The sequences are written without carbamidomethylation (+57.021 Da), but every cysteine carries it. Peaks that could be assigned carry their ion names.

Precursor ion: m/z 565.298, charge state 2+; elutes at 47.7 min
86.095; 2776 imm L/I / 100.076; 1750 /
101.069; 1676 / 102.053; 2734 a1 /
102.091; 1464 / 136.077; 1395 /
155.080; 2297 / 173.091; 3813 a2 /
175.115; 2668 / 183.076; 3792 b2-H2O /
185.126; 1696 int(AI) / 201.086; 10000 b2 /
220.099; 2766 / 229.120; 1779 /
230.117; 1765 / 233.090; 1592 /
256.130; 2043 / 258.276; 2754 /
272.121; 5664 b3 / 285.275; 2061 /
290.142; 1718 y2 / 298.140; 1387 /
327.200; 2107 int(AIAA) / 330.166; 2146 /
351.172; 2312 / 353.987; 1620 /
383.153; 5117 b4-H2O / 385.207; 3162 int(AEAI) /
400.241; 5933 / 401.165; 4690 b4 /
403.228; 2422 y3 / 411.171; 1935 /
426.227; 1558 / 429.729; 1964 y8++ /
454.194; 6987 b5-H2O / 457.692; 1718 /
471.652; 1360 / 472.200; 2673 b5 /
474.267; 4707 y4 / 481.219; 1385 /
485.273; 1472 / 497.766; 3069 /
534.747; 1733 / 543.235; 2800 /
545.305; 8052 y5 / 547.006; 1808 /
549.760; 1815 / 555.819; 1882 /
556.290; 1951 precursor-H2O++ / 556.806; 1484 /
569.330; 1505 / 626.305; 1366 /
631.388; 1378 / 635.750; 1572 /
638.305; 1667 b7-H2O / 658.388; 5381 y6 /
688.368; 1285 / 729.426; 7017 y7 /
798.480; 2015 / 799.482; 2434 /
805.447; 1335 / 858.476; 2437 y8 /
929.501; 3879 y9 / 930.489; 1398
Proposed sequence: EAAEAIAALDR
Match probability: 0.99
Molecular formula: C47H80N14O18
Theoretical neutral mass: 1128.5775 Da
Backbone bonds with an ion: 8 of 10
Residues whose order the peaks leave open: E1-A2, D10-R11

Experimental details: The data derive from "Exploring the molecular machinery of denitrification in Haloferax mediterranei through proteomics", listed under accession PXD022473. The sample comes from Haloferax mediterranei ATCC 33500. Sample conditions: strain: R-4 (ATCC 33500); material: membrane fraction (detergent micelles); genotype: wild type; treatment: anaerobic with 50 mM nitrate (denitrifying); time: 6 days anaerobic incubation; medium: 20% salt water with 0.5% yeast extract; extract: Triton X-100 solubilised membrane proteins; method: reversed-phase peptide LC, positive ESI QTOF, Auto MS/MS. Enzyme used for proteolysis: trypsin. Ion dissociation was performed by CID.